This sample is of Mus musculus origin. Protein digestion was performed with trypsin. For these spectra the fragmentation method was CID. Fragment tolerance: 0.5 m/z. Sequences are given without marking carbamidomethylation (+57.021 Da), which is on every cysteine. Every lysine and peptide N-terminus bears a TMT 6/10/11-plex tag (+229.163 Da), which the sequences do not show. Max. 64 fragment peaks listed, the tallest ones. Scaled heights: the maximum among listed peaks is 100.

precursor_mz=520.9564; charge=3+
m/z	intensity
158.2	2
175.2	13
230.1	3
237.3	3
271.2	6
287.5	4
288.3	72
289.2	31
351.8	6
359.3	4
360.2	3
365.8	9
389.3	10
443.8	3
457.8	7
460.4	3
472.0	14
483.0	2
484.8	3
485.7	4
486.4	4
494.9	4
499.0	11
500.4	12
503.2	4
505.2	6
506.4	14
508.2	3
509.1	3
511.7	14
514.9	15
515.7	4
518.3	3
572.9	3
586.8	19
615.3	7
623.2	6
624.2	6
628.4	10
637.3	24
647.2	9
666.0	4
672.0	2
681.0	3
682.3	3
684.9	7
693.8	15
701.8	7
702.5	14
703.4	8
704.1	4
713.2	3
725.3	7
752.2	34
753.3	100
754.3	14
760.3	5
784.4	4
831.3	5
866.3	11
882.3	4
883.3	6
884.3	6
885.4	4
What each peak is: 175.2 = y1 +R, 288.3 = y2 +L, 389.3 = y3 +T, 518.3 = y4 +E, 647.2 = y5 +E, 760.3 = y6 +L, 365.8 = b4 2+, 457.8 = b6 2+ +AL, 586.8 = b8 2+ +EE, 637.3 = b9 2+ +T, 693.8 = b10 2+ +L, 500.4 = y4-H2O, 472.0 = y8-H2O 2+, 628.4 = b9-H2O 2+, 702.5 = a4, 514.9 = prec-H2O 3+
Rank 1: SRQEALEETLR
Conf.: 99%
Mods: only the fixed ones
Precursor mass error: +0.2 ppm
Share of listed intensity explained: 38%
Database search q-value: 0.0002
Source protein: FERM domain-containing protein 4A (Frmd4a, Q8BIE6)
Protein's organism: Mus musculus
Precursor neutral mass: 1559.847 Da
Stretches of unproven order: S1-E4